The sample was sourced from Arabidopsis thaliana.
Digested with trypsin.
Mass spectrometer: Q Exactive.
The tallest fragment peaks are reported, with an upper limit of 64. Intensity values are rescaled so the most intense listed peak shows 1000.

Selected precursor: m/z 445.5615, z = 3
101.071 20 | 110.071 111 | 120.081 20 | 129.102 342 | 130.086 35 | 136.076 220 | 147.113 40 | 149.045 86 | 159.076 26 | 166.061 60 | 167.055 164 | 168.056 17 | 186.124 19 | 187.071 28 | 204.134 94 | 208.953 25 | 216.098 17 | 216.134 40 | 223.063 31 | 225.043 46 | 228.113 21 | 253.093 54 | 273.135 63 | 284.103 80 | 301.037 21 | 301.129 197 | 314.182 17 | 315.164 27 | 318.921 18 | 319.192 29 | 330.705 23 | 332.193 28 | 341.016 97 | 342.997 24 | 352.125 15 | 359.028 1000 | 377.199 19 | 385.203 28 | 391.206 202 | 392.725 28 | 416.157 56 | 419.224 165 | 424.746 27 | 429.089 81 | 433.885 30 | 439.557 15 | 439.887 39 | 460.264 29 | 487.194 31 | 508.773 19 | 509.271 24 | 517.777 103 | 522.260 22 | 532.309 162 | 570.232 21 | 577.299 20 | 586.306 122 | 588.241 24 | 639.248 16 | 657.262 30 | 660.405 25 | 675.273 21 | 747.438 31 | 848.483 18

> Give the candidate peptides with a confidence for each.
YHDATSKLSQGK (99%)

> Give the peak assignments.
{"147.11": "y(1)", "204.13": "y(2)", "332.19": "y(3)", "419.22": "y(4)", "532.31": "y(5)", "660.41": "y(6)", "330.71": "y(6)++", "747.44": "y(7)", "848.48": "y(8)", "424.75": "y(8)++", "460.26": "y(9)++", "517.78": "y(10)++", "586.31": "y(11)++", "391.21": "y(11)+++", "301.13": "b(2)", "416.16": "b(3)", "487.19": "b(4)", "588.24": "b(5)", "675.27": "b(6)", "129.10": "y(1)-H2O", "130.09": "y(1)-NH3", "186.12": "y(2)-H2O", "314.18": "y(3)-H2O", "315.16": "y(3)-NH3", "508.77": "y(10)-H2O++", "577.30": "y(11)-H2O++", "570.23": "b(5)-H2O", "657.26": "b(6)-H2O", "273.14": "a(2)", "439.56": "precursor-H2O+++", "439.89": "precursor-NH3+++", "101.07": "imm(Q)", "110.07": "imm(H)", "136.08": "imm(Y)", "509.27": "y(10)-H2O++ isotope"}